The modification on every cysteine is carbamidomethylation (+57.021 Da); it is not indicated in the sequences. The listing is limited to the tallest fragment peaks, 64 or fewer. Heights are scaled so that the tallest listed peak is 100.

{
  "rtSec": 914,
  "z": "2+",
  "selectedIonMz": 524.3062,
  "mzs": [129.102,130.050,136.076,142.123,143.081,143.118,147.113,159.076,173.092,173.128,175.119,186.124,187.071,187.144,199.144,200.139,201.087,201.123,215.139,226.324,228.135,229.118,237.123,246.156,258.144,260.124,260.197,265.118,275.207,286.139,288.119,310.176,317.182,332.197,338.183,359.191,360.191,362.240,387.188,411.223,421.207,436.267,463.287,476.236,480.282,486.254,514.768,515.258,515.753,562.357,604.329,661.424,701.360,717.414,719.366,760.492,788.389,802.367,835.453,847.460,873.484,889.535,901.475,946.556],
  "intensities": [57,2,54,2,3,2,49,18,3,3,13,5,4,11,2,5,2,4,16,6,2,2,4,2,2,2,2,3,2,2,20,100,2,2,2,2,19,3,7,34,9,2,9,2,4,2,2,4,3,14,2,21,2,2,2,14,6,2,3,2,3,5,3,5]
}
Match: TGEVVVTSKK
Est. probability: 99%
Modified residues: none
Chemical formula: C45H82N12O16
Calculated mass: 1046.5972 Da
Precursor error: +0.6 ppm
Matched intensity: 39%
Bond coverage: 9 of 9
Neutral mass: 1046.598 Da
Order not fixed by the main ion series: none
Matched peaks: y1-H2O = 129.102; y1 = 147.113; b2 = 159.076; a3 = 260.124; y2 = 275.207; internal-GEV = 286.139; b3 = 288.119; internal-TSK = 317.182; a4 = 359.191; y3 = 362.240; b4 = 387.188; y8-H2O++ = 436.267; y4 = 463.287; b5 = 486.254; y5 = 562.357; y6 = 661.424; y7 = 760.492; y8 = 889.535; y9 = 946.556

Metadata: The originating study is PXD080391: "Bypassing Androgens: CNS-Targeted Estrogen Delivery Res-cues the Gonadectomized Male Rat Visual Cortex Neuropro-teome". The origin of the sample is Rattus norvegicus. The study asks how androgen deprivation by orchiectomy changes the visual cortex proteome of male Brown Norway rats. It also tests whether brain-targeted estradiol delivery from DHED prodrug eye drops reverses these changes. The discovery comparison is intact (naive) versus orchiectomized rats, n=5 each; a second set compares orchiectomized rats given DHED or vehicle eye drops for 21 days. Sample conditions: strain: Brown Norway; material: visual cortex; treatment: orchiectomy. Protease: trypsin. MS instrument: Orbitrap Exploris 480.